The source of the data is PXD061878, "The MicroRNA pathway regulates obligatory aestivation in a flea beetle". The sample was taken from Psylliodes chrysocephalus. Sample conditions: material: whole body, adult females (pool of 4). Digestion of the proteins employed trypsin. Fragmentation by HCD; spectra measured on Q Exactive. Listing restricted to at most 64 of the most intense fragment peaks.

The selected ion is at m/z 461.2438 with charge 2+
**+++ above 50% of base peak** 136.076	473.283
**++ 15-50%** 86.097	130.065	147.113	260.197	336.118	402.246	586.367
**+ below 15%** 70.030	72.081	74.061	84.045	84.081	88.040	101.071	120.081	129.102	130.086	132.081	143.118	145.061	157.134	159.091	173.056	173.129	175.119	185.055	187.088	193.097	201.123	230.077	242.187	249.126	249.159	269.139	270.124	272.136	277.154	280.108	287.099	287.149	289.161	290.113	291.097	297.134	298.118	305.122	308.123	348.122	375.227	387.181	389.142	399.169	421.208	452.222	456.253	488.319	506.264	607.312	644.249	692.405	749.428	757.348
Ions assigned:
86.097: imm L/I
88.040: a1
136.076: imm Y
145.061: a2
173.056: b2
175.119: y1
249.159: internal-YI-CO
272.136: y2-NH3
277.154: internal-YI
289.161: y2
308.123: a3
336.118: b3
402.246: y3
456.253: y4-NH3
473.283: y4
586.367: y5
749.428: y6
Plausible peptides:
1. N(deam)GYIALNR [likely]
2. N(deam)GYIAINR [unlikely]
Mass alone cannot separate the I and L versions.
Measured neutral mass: 920.473 Da